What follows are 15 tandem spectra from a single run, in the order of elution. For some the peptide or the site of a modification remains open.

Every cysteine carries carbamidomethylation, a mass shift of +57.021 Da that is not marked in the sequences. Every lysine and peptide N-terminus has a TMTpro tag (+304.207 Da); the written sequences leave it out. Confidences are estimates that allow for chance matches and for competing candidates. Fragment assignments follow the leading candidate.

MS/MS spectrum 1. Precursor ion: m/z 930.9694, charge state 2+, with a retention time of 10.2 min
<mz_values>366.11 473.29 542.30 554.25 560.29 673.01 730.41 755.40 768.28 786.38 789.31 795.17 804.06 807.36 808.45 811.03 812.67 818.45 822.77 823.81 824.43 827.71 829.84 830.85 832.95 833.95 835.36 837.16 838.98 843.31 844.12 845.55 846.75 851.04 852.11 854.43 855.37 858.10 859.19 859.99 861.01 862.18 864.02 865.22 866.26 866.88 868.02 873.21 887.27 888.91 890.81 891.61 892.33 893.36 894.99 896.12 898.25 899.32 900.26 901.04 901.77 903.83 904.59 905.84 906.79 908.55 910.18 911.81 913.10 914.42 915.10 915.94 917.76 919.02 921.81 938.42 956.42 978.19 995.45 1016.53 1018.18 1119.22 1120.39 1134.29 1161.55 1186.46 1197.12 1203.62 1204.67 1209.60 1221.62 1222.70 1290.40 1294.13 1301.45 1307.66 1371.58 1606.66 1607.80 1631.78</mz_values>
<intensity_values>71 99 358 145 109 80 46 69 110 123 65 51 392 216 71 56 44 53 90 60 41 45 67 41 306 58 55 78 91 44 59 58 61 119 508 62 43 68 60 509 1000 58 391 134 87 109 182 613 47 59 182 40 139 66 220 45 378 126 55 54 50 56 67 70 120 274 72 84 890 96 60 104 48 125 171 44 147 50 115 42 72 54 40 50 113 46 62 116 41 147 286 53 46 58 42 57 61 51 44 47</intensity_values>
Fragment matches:
554.25	y5
807.36	y7
908.55	y8
995.45	y9
1221.62	y11
730.41	y13++
473.29	b2
1307.66	b9
1203.62	y11-H2O
1371.58	y12-NH3
542.30	b3-H3PO4
768.28	b5-H3PO4
956.42	b7-H3PO4
1209.60	b9-H3PO4
921.81	p-H2O++
808.45	y7 13C
1222.70	y11 13C
Match: PAS(ph)PESTPRPGQPR
Conf.: high, 85%
Other possibilities: PASPES(ph)TPRPGQPR [very low, 10%]
Too few site-determining ions to place the modification firmly.
Matched intensity: 19%; Organism: Mus musculus; Measured neutral mass: 1859.924 Da

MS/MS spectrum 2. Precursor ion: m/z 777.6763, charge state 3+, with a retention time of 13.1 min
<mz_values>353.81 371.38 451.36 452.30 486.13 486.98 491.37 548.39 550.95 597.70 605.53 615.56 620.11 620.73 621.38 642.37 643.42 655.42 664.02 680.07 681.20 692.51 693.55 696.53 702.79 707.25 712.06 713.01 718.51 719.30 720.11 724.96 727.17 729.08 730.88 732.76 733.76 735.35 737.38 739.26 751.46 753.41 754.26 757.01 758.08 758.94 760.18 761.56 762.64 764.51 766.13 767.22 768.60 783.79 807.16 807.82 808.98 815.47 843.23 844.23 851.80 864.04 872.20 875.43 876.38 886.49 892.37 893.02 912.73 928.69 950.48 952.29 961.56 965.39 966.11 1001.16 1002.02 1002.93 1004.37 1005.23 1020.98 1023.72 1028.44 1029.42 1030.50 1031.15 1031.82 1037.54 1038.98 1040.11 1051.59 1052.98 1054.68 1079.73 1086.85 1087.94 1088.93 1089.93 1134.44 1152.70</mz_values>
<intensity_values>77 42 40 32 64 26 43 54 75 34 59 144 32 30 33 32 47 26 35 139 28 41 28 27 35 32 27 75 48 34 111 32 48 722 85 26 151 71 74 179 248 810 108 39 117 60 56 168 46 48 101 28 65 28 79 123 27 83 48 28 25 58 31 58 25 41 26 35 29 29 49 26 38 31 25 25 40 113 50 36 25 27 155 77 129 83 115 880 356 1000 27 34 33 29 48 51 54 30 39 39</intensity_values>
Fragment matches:
753.41	y7
491.37	b2
548.39	b3
720.11	b5
761.56	b12++
655.42	y7-H3PO4
754.26	y7 13C
Match: EGGGDNNDSQRSGVVS(ph)NSAP
Conf.: very low, 25%
Other possibilities: EGGGDNNDS(ph)QRSGVVSNSAP [very low, 10%]; EGGGDNNDSQRSGVVSNS(ph)AP [very low, 5%]
Too few site-determining ions to place the modification firmly.
Measured neutral mass: 2330.007 Da

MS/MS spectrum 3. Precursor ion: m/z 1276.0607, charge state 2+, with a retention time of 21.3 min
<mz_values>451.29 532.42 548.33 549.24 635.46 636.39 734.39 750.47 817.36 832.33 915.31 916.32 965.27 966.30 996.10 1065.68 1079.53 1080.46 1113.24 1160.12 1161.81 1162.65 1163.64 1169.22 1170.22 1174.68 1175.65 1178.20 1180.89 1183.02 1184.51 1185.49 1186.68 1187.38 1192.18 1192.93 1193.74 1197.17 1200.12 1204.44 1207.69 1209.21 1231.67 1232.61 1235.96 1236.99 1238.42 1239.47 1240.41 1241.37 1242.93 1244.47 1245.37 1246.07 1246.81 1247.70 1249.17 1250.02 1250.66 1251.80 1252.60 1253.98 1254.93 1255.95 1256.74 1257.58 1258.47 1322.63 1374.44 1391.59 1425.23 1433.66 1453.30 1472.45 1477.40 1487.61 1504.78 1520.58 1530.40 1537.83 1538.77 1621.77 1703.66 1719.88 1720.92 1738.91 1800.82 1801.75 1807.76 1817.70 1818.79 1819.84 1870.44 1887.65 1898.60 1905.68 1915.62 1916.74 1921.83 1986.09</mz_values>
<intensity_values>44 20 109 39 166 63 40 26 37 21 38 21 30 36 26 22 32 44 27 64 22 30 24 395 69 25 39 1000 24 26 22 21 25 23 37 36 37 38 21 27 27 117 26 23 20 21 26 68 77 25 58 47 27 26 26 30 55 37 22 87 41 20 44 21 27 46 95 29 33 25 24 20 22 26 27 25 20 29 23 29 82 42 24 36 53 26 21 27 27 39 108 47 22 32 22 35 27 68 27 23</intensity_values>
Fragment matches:
451.29	y1
548.33	y2
635.46	y3
750.47	y4
1322.63	y9
1538.77	y11
1921.83	y14
832.33	b5
1801.75	b13
1916.74	b14
1175.65	y8-H2O
1433.66	y10-H2O
1621.77	y12-H3PO4
532.42	b3-H3PO4
734.39	b5-H3PO4
915.31	b6-H3PO4
1487.61	b11-H3PO4
1703.66	b13-H3PO4
1818.79	b14-H3PO4
1898.60	b14-H2O
1905.68	b15-H3PO4
549.24	y2 13C
636.39	y3 13C
916.32	b6-H3PO4 13C
1819.84	b14-H3PO4 13C
Match: SAS(ph)SDT(ph)SEELNSQ(deam)DSPK
Conf.: moderate, 65%
Other possibilities: SAS(ph)SDT(ph)SEELN(deam)SQDSPK [very low, 20%]
Organism: Mus musculus; Measured neutral mass: 2550.107 Da

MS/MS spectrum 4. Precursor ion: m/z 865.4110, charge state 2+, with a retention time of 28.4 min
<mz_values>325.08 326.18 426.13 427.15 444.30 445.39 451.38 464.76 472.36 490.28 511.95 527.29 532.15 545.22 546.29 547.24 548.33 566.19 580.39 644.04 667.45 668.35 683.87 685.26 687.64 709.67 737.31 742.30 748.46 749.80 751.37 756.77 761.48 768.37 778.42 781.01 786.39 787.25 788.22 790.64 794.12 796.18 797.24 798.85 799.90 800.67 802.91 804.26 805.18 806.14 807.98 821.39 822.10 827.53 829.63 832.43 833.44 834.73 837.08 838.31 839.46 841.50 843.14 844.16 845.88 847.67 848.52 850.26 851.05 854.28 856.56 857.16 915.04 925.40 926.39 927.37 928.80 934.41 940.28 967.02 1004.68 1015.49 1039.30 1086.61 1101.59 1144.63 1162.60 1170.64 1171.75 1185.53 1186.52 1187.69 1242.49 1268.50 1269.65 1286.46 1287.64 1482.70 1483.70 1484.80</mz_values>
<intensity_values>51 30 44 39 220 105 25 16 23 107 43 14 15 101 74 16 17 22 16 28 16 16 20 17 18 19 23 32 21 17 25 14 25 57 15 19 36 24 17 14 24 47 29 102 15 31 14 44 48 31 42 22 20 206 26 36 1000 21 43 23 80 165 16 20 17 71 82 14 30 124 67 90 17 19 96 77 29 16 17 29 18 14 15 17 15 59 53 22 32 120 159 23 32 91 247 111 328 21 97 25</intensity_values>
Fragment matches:
444.30	y4
545.22	y5
804.26	y7
926.39	b6
1185.53	b8
1286.46	b9
1482.70	b11
426.13	y4-H2O
786.39	y7-H2O
1170.64	y11-NH3
532.15	b3-H3PO4
1268.50	b9-H2O
1269.65	b9-NH3
856.56	p-H2O++
Match: AS(ph)SPAQCVTPVQT
Conf.: low, 55%
Other possibilities: ASS(ph)PAQCVTPVQT [low, 40%]
Too few site-determining ions to place the modification firmly.
Measured neutral mass: 1728.807 Da

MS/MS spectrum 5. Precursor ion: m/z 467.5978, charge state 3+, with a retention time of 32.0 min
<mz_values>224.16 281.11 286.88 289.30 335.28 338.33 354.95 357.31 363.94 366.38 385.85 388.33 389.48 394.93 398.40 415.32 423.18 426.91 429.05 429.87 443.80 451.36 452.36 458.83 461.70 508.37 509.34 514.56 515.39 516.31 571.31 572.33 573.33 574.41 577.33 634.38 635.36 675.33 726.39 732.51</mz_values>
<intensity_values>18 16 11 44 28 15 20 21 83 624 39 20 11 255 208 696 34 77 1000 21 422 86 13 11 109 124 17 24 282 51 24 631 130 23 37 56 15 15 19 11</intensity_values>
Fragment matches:
451.36	y1
508.37	y2
415.32	y5++
443.80	y6++
515.39	b2
572.33	b3
335.28	b4++
363.94	b5++
577.33	y3-H3PO4
289.30	y3-H3PO4++
634.38	y4-H3PO4
394.93	y6-H3PO4++
398.40	b6-H3PO4++
426.91	b7-H3PO4++
366.38	y5-H3PO4++ or y4++
461.70	p-H2O+++
452.36	y1 13C
509.34	y2 13C
516.31	b2 13C
573.33	b3 13C
635.36	y4-H3PO4 13C
Match: PLGPGS(ph)GK
Conf.: very high, 99%
Matched intensity: 75%; Organism: Mus musculus; Measured neutral mass: 1399.772 Da

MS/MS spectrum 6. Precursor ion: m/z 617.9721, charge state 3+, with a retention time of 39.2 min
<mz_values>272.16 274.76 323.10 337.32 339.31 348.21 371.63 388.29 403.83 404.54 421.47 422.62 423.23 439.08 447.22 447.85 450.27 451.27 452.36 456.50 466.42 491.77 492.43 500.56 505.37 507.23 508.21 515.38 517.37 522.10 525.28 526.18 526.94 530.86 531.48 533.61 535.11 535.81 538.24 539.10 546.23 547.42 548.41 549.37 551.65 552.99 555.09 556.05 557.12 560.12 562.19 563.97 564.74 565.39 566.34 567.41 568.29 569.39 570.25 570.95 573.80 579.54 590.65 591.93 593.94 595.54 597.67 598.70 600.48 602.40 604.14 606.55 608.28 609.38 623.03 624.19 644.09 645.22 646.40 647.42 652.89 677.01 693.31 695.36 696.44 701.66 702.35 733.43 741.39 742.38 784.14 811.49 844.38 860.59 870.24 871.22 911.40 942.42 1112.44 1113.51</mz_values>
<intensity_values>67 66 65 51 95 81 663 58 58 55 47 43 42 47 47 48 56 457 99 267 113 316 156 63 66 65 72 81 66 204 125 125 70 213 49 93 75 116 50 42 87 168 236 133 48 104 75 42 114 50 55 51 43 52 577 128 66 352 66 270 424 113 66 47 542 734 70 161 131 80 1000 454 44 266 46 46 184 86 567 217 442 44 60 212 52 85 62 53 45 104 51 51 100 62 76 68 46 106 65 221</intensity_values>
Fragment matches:
451.27	y1
566.34	y2
600.48	y7++
522.10	b6++
701.66	b9++
548.41	y2-H2O or b2-H2O
644.09	y8++ or b8++
567.41	y2 13C
Match: M(ox)NSHAT(ph)MLDK
Conf.: low, 40%
Other possibilities: M(ox)NS(ph)HATMLDK [very low, 30%]
Too few site-determining ions to place the modification firmly.
Measured neutral mass: 1850.894 Da

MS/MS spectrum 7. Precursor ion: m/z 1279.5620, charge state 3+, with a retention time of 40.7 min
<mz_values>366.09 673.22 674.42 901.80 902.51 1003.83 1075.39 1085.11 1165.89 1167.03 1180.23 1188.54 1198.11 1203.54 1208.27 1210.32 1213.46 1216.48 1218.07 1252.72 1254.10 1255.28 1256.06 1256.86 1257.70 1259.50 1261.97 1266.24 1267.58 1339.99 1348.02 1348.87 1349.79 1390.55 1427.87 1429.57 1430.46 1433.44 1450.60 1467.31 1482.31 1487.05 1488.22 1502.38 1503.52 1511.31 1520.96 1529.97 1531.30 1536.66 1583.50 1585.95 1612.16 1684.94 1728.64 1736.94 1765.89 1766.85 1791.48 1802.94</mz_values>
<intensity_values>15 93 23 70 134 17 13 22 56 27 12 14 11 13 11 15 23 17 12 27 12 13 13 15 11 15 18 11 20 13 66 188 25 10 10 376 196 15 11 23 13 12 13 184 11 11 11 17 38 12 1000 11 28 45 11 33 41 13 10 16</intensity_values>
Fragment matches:
1213.46	y11
1502.38	y14
1429.57	b9
1430.46	b9 13C
1503.52	y14 13C
Match: TYDAAS(ph)YLCDAAFDEVRMSACAMGSSTMGRR picked at isotope +2
Conf.: very low, 15%
Other possibilities: T(ph)YDAASYLCDAAFDEVRMSACAMGSSTMGRR picked at isotope +2 [very low, 5%]; TY(ph)DAASYLCDAAFDEVRMSACAMGSSTMGRR picked at isotope +2 [very low, 5%]; TYDAASY(ph)LCDAAFDEVRMSACAMGSSTMGRR picked at isotope +2 [very low, 5%]
Too few site-determining ions to place the modification firmly.
Measured neutral mass: 3835.664 Da (M+2 peak)

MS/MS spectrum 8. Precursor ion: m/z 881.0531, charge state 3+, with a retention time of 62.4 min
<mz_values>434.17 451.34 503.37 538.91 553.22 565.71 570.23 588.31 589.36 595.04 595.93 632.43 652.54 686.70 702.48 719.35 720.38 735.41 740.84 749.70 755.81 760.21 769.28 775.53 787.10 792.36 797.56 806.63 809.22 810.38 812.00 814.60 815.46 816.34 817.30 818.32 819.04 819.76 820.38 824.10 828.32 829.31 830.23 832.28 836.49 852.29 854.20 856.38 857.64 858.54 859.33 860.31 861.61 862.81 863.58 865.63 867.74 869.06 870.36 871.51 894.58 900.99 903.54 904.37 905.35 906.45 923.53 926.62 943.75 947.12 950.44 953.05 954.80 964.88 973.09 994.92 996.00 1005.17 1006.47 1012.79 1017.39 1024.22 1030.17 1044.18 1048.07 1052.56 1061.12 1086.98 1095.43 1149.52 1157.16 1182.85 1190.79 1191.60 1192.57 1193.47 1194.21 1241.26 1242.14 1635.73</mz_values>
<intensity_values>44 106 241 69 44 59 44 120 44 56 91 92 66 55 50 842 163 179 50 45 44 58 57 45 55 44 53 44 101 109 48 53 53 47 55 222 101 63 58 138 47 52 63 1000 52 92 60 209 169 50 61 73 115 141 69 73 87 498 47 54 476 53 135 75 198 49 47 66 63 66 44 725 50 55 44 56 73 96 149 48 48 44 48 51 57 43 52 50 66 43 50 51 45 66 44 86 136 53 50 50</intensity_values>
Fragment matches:
503.37	y4
632.43	y5
719.35	y6
905.35	y8
1006.47	y9
740.84	y13++
824.10	y14++
588.31	b3
735.41	b4
792.36	b5
1635.73	b12
869.06	b13++
1005.17	b16++
769.28	b12-H3PO4++
809.22	b12-H2O++
903.54	b14-H2O++
953.05	b15-H2O++
818.32	y7 or b12++
589.36	b3 13C
720.38	y6 13C
906.45	y8 13C
Match: PSVFGSDS(ph)DDDETSVSESLQR
Conf.: moderate, 70%
Other possibilities: PSVFGS(ph)DSDDDETSVSESLQR [very low, 25%]
Too few site-determining ions to place the modification firmly.
Organism: Mus musculus; Measured neutral mass: 2640.137 Da

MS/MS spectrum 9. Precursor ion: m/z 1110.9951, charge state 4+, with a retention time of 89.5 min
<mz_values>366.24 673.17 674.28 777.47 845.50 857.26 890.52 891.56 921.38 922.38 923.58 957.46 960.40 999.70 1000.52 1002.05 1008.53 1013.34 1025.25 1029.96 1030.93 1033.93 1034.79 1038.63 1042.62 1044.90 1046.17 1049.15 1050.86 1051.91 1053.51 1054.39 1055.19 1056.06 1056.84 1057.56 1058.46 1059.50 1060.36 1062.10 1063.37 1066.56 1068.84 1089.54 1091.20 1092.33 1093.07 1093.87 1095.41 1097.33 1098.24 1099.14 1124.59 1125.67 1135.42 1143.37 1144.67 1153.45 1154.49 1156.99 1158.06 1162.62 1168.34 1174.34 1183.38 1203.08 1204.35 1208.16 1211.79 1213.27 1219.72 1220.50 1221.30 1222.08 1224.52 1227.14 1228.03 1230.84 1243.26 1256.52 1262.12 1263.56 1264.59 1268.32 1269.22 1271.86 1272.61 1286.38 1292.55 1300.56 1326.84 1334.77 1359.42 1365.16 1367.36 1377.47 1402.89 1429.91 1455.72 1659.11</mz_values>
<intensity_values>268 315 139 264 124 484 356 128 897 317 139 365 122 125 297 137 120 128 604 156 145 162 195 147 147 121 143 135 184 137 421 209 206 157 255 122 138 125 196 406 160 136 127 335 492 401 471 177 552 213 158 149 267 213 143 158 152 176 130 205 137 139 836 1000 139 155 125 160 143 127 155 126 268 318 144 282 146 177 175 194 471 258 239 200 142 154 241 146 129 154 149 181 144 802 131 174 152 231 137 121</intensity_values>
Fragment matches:
921.38	y7
1292.55	y10
1156.99	y19++
1659.11	y28++
777.47	b4
890.52	b5
1053.51	b6
1124.59	b7
1455.72	b10
891.56	b5 13C
922.38	y7 13C
1054.39	b6 13C
1125.67	b7 13C
Match: LMEVLYASDEQEGQTEEPEAEEQAHDQQPQQQEEY picked at isotope +1
Conf.: high, 90%
Matched intensity: 16%; Organism: Mus musculus; Measured neutral mass: 4439.951 Da (M+1 peak)

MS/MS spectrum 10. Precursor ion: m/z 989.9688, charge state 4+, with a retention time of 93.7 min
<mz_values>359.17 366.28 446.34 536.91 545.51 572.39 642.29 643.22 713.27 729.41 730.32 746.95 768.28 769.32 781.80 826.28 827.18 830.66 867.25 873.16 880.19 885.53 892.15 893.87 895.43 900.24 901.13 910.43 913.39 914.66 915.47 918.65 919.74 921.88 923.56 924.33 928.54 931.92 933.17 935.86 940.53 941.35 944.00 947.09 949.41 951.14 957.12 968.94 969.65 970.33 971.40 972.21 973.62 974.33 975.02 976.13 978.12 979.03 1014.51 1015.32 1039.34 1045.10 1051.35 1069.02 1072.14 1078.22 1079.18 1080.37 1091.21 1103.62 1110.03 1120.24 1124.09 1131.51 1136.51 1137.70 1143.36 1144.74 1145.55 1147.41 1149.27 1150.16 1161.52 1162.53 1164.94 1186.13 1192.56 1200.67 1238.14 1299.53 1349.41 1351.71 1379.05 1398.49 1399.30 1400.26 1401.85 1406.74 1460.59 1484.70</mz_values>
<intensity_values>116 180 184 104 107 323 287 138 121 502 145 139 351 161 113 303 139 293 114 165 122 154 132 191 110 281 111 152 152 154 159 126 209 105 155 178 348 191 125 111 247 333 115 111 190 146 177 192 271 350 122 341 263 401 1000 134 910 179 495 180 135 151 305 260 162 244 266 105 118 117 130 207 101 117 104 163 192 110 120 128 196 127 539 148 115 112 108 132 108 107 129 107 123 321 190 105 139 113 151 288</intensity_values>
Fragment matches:
359.17	y3
446.34	y4
642.29	y6
729.41	y7
1131.51	y11
915.47	y17++
1014.51	y19++
1398.49	y26++
713.27	b4
826.28	b5
1161.52	b8
1149.27	b19++
643.22	y6 13C
730.32	y7 13C
827.18	b5 13C
1162.53	b8 13C
Match: SS(ph)PGLYTAPVQDSLQPTAVS(ph)PTYSSDISPVSPSR picked at isotope +1
Conf.: low, 40%
Other possibilities: SSPGLY(ph)TAPVQDSLQPTAVS(ph)PTYSSDISPVSPSR picked at isotope +1 [very low, 10%]; SS(ph)PGLYTAPVQDSLQPTAVSPT(ph)YSSDISPVSPSR picked at isotope +1 [very low, 5%]; SS(ph)PGLYTAPVQDSLQPTAVSPTY(ph)SSDISPVSPSR picked at isotope +1 [very low, 5%]
Too few site-determining ions to place the modification firmly.
Measured neutral mass: 3955.846 Da (M+1 peak)

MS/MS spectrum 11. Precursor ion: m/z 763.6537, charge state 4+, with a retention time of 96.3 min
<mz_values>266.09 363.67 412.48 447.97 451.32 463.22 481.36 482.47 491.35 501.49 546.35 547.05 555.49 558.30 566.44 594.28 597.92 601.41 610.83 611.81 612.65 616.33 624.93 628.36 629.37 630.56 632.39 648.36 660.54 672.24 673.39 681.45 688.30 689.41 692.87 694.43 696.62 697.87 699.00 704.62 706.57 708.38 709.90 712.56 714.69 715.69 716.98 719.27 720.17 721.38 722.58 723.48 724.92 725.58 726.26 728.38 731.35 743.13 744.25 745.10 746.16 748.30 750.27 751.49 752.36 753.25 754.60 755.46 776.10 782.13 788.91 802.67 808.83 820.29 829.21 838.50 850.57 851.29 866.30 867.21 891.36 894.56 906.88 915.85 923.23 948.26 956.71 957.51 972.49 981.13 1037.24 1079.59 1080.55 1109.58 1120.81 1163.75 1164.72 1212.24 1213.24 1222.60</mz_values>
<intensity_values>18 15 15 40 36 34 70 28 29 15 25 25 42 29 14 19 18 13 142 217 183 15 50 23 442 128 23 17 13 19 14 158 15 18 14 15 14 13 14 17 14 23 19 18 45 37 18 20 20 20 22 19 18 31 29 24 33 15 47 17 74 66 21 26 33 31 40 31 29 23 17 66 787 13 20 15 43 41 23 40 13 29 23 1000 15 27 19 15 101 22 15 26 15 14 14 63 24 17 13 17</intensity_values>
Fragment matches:
782.13	y13++
915.85	y16++
610.83	y16+++
1079.59	y19++
808.83	y22+++
558.30	b3
629.37	b4
894.56	b7
611.81	b10++
981.13	b17++
481.36	y4-H2O
708.38	b5-H2O
482.47	y4-H2O 13C
630.56	b4 13C
Match: PVGAPPASQIPGLSDLRDS(ph)PNVNLPR
Conf.: high, 95%
Matched intensity: 54%; Organism: Mus musculus; Measured neutral mass: 3050.586 Da

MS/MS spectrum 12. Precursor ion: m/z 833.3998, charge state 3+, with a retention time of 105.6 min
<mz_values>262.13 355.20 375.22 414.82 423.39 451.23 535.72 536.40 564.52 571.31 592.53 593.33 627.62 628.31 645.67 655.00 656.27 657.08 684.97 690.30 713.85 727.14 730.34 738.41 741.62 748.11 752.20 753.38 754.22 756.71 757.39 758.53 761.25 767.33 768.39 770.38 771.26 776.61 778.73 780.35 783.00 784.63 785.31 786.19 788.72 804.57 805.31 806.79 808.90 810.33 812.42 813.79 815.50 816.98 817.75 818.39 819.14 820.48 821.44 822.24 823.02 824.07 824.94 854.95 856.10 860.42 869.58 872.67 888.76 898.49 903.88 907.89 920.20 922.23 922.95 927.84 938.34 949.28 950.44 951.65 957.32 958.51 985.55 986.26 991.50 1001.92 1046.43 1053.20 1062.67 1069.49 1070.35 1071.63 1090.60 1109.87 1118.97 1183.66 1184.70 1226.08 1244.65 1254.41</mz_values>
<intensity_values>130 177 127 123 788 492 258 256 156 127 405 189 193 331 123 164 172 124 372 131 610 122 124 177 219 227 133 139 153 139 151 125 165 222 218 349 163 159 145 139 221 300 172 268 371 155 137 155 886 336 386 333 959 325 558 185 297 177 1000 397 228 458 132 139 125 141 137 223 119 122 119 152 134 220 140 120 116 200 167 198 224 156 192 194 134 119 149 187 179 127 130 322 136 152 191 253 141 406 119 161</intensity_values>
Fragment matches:
262.13	y2
375.22	y3
571.31	y5
738.41	y6
898.49	y7
985.55	y8
957.32	b6
1183.66	b8
656.27	b10++
684.97	b11++
713.85	b12++
810.33	b5-H2O
1069.49	b19-H3PO4++
958.51	b6 13C
1184.70	b8 13C
Match: SGS(ph)IVELLAGGGSSCS(ph)PVLSR picked at isotope +1
Conf.: very low, 30%
Other possibilities: S(ph)GSIVELLAGGGSSCS(ph)PVLSR picked at isotope +1 [very low, 10%]; SGS(ph)IVELLAGGGSS(ph)CSPVLSR picked at isotope +1 [very low, 5%]
Too few site-determining ions to place the modification firmly.
Measured neutral mass: 2497.178 Da (M+1 peak)

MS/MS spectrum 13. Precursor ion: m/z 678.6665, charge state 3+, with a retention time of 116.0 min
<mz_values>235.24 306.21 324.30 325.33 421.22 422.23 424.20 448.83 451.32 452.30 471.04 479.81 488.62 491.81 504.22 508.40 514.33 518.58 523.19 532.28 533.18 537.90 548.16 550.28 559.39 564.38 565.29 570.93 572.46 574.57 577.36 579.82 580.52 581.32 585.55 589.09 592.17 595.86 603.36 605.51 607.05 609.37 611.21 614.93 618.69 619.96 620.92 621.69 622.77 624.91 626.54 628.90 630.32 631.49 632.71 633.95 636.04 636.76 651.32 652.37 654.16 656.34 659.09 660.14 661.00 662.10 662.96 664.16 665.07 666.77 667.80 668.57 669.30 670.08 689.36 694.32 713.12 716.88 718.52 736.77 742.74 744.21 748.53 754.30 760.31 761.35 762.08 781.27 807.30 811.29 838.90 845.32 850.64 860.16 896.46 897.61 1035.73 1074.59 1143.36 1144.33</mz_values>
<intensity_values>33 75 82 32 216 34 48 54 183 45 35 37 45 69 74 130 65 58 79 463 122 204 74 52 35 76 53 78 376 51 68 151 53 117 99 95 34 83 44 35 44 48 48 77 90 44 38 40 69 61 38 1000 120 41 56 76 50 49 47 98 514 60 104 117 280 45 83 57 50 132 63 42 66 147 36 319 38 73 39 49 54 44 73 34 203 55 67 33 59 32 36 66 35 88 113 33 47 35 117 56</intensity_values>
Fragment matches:
421.22	y4
550.28	y5
760.31	y7
1074.59	b6
537.90	b6++
581.32	b7++
694.32	b9++
572.46	b7-H2O++
589.09	b8-H3PO4++
628.90	b8-H2O++
564.38	a3
324.30	y3 or y6++
532.28	b7-H3PO4++ or y5-H2O
422.23	y4 13C
761.35	y7 13C
Match: LSSS(ph)WESLLPEPAHP
Conf.: low, 60%
Other possibilities: LS(ph)SSWESLLPEPAHP [very low, 20%]; LSS(ph)SWESLLPEPAHP [very low, 15%]
Too few site-determining ions to place the modification firmly.
Organism: Mus musculus; Measured neutral mass: 2032.978 Da

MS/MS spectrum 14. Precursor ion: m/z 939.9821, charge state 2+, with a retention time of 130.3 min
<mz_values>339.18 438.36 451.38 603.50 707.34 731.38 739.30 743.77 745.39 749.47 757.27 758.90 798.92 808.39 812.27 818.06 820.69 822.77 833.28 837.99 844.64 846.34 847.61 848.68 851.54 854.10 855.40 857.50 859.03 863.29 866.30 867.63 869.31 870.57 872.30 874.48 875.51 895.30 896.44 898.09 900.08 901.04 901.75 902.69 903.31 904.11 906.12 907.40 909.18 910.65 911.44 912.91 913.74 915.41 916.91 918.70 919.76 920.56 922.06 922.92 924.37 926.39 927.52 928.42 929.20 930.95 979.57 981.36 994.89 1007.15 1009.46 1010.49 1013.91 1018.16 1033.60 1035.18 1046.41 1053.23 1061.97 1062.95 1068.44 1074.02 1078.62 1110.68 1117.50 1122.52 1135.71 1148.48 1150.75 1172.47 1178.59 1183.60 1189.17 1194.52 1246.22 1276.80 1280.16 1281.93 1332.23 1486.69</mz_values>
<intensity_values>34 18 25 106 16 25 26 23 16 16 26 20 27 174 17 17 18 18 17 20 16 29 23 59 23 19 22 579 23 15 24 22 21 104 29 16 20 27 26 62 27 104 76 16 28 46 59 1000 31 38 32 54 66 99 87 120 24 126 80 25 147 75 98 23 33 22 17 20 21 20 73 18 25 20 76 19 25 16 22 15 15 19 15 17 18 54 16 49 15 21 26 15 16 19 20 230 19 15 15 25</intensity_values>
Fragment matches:
603.50	y5
731.38	y6
1009.46	y8
1122.52	y9
870.57	b5
1033.60	b6
1148.48	b7
1276.80	b8
1486.69	b10
739.30	b4-H2O
1178.59	b8-H3PO4
1010.49	y8 13C
Match: S(ph)ATLLYDQPLQVF
Conf.: low, 45%
Other possibilities: SAT(ph)LLYDQPLQVF [very low, 30%]
Too few site-determining ions to place the modification firmly.
Measured neutral mass: 1877.950 Da

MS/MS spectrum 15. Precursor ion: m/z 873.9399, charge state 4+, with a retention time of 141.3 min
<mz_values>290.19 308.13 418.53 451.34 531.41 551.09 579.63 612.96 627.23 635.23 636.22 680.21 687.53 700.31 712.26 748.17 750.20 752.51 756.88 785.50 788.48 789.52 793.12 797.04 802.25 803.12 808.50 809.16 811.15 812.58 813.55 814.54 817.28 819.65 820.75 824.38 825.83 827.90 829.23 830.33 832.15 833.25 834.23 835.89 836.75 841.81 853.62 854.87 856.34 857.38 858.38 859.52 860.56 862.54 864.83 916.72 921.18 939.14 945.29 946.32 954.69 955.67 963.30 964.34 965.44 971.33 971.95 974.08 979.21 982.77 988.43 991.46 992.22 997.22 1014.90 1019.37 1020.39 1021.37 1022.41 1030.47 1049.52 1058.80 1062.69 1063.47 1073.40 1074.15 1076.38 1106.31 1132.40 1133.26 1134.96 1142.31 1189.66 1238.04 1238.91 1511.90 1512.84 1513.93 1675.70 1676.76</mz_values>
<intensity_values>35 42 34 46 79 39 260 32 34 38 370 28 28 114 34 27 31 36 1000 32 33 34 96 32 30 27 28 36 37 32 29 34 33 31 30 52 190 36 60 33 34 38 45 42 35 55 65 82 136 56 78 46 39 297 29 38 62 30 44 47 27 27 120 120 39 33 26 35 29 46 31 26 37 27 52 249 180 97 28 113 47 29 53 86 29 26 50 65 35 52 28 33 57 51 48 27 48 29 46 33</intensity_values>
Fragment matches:
308.13	y2
680.21	y6
809.16	y7
1019.37	y9
531.41	b2
579.63	b8++
636.22	b9++
700.31	b10++
1511.90	b11
756.88	b11++
974.08	b16-H3PO4++
1020.39	y9 13C
Match: IIPTLEEGLQLPS(ph)PTATSQLPLESDAVEC
Conf.: moderate, 75%
Other possibilities: IIPTLEEGLQLPSPTATS(ph)QLPLESDAVEC [very low, 5%]; IIPTLEEGLQLPSPT(ph)ATSQLPLESDAVEC [very low, 5%]
Too few site-determining ions to place the modification firmly.
Organism: Mus musculus; Measured neutral mass: 3491.730 Da

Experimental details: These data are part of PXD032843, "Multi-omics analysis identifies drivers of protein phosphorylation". The origin of the sample is Mus musculus. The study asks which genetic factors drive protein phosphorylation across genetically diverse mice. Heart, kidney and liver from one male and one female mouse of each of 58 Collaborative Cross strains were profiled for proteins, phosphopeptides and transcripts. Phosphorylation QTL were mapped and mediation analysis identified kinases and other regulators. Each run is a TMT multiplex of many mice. Sample conditions: strain: Collaborative Cross strains (mixed in multiplex); material: kidney; treatment: fasted 6 hours; extract: Fe-NTA phosphopeptide enrichment; multiplexed samples: male and female mice of 58 Collaborative Cross strains plus pooled reference. Digestion enzyme: trypsin. Fragmentation mode: CID. Expect fragment mass errors of up to 0.5 m/z.